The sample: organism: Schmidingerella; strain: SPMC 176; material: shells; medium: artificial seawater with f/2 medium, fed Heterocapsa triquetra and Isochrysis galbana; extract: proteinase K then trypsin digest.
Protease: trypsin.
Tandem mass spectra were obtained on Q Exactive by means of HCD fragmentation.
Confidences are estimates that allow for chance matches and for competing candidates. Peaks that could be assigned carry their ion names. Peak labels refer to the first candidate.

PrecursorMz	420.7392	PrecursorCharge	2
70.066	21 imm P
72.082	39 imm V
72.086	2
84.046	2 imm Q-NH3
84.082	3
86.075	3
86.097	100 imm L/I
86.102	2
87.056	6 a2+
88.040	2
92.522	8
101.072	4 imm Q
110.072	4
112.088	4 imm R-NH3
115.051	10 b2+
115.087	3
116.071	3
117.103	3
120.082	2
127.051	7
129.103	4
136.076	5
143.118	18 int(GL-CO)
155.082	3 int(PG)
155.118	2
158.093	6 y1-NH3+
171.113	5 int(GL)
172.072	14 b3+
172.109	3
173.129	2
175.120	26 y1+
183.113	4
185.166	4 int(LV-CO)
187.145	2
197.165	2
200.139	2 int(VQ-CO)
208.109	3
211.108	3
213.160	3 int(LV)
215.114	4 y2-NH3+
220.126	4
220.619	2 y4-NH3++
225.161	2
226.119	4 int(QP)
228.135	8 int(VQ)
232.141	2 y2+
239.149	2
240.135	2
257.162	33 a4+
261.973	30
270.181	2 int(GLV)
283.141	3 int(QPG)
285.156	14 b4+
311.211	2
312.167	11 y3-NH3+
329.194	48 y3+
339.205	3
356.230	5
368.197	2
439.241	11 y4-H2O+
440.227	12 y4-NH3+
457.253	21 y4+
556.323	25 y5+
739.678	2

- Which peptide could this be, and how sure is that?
  GGGLVQPGR
How sure: 0.99